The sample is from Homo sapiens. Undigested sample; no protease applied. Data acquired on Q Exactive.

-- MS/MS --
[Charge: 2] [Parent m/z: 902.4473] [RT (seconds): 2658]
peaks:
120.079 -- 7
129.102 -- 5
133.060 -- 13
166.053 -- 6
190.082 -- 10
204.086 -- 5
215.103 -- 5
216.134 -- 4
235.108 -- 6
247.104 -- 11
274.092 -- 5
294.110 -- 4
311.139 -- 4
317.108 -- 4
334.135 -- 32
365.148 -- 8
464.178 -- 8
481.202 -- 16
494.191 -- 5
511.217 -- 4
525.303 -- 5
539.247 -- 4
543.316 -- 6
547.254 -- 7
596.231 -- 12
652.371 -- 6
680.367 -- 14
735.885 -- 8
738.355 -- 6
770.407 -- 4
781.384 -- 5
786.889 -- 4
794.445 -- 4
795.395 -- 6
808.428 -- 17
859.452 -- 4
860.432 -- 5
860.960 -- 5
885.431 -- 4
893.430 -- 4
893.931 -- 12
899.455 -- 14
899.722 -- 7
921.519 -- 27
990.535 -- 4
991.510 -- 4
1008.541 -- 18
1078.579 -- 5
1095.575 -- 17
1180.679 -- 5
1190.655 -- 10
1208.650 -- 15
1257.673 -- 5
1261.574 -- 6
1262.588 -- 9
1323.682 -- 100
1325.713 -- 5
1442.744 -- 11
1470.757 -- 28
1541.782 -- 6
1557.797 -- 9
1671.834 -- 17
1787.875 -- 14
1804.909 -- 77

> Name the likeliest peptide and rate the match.
#1 VDSKLHQLSSIDFSGGN 99%

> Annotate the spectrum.
120.079 is immonium F, 133.060 is y1, 190.082 is y2, 215.103 is b2, 216.134 is int SK, 235.108 is int FS, 247.104 is y3, 317.108 is y4-NH3, 334.135 is y4, 464.178 is y5-NH3, 481.202 is y5, 525.303 is b5-H2O, 543.316 is b5, 596.231 is y6, 680.367 is b6, 735.885 is b13²⁺, 770.407 is b14-H2O²⁺, 786.889 is y15-NH3²⁺, 795.395 is y15²⁺, 808.428 is b7, 893.430 is parent-H2O²⁺, 893.931 is parent-NH3²⁺, 921.519 is b8, 990.535 is b9-H2O, 991.510 is b9-NH3, 1008.541 is b9, 1095.575 is b10, 1190.655 is b11-H2O, 1208.650 is b11, 1261.574 is y12, 1262.588 is y12 M+1, 1323.682 is b12, 1470.757 is b13, 1557.797 is b14, 1671.834 is b16

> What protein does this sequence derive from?
Low-density lipoprotein receptor-related protein 8 (LRP8, Q14114), residues 601 to 617.

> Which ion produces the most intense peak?
The m/z 1323.682 peak is b12, meaning the first 12 residues (VDSKLHQLSSID), charge 1+.

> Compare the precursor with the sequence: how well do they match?
theoretical_mz=902.4472; error=+0.1 ppm.

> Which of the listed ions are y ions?
y1, y2, y3, y4, y5, y6, y12 and y15.